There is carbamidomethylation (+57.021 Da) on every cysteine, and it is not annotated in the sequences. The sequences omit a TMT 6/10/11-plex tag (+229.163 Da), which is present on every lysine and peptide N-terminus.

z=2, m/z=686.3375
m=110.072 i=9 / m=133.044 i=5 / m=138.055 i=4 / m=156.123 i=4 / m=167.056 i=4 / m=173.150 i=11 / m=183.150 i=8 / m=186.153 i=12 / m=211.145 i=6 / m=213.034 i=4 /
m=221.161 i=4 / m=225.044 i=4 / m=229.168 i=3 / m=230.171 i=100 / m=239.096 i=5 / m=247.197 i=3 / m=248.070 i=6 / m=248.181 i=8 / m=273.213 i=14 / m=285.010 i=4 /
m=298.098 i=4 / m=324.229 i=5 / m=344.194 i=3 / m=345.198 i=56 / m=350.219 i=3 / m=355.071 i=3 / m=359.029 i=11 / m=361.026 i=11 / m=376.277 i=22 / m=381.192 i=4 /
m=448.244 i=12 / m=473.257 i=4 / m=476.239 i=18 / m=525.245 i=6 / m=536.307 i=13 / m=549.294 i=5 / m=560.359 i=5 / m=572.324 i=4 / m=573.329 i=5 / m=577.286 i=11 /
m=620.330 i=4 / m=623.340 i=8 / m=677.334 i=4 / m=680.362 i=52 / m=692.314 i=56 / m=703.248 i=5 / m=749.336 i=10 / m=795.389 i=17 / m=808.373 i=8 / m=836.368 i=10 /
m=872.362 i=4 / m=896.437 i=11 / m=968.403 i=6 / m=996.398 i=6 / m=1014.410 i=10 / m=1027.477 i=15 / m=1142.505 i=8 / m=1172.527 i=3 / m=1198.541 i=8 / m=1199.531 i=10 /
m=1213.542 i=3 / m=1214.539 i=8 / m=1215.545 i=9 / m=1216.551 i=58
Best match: DMTN(+0.98)GSCK
Est. probability: 99%
Monoisotopic mass: 1370.6576 Da | Cleavages seen: 7 of 7 | Protein: Ribonuclease pancreatic (Rnase1, P00683) | Position in protein: 59-66 | Measured neutral mass: 1370.660 Da
Fragment ions: imm. C(cam) = 133.044 | cleaved tag = 230.171 | internal SC = 248.070 | b(1) = 345.198 | y(1) = 376.277 | a(2) = 448.244 | b(2) = 476.239 | y(2) = 536.307 | a(3) = 549.294 | b(3) = 577.286 | y(3) = 623.340 | prec-18^2 = 677.334 | y(4) = 680.362 | b(4) = 692.314 | b(5) = 749.336 | y(5) = 795.389 | a(6) = 808.373 | b(6) = 836.368 | y(6) = 896.437 | a(7) = 968.403 | b(7) = 996.398 | y(7) = 1027.477

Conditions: The sample is from Mus musculus.